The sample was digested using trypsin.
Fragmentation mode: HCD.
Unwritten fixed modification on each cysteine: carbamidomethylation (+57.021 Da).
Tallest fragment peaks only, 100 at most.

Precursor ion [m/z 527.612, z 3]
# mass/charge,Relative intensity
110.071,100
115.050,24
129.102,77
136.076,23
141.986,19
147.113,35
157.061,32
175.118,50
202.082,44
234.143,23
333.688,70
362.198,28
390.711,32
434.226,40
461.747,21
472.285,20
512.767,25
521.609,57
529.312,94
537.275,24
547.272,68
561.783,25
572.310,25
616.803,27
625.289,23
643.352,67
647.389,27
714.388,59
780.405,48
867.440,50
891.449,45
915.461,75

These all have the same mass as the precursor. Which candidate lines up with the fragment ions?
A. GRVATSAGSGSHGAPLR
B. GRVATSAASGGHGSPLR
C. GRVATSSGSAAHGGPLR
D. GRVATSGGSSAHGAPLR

B fits best. b and y ions matched: 3 for A, 13 for B, 3 for C and 2 for D.

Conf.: 99%
Peak labels:
* 110.071 = immonium H
* 115.050 = internal GG
* 175.118 = y1
* 202.082 = internal SGG
* 234.143 = b5-18^2
* 333.688 = y6^2
* 362.198 = y7^2
* 390.711 = y8^2
* 434.226 = y9^2
* 472.285 = y4
* 521.609 = prec-18^3
* 529.312 = y5
* 572.310 = b6
* 643.352 = b7
* 714.388 = b8
* 780.405 = y8
* 867.440 = y9
* 915.461 = b11